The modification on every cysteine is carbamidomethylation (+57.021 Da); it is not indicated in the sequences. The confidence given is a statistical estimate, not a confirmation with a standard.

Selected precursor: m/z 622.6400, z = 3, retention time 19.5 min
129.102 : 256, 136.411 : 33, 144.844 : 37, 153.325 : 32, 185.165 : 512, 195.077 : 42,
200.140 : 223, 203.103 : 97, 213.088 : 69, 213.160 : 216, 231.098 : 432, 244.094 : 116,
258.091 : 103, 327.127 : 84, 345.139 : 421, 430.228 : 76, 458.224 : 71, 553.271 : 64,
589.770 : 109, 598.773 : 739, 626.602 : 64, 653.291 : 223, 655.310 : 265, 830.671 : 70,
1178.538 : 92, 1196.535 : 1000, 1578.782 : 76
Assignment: VLTENIPCGTKGTTCSK
Assignment confidence: 90%
Share of listed intensity explained: 87%
Source protein: Mucin-5AC (LOC106587462, A0ABM3E1Z7)
Measured neutral mass: 1864.898 Da
Matched peaks:
y6+: 653.291
y11+: 1196.535
y11++: 598.773
y12++ +I: 655.310
b2+ +VL: 213.160
y1-H2O+: 129.102
y11-H2O+: 1178.538
y11-H2O++: 589.770
a2+: 185.165
int(TT): 203.103
int(TE-H2O): 213.088
int(TE): 231.098
int(EN): 244.094
int(PC): 258.091
int(TEN-H2O): 327.127
int(TEN): 345.139
int(LTEN): 458.224

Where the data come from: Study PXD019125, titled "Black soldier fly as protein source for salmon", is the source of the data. Species sampled: Salmo salar. Digestion: trypsin. Instrument: Q Exactive, HCD.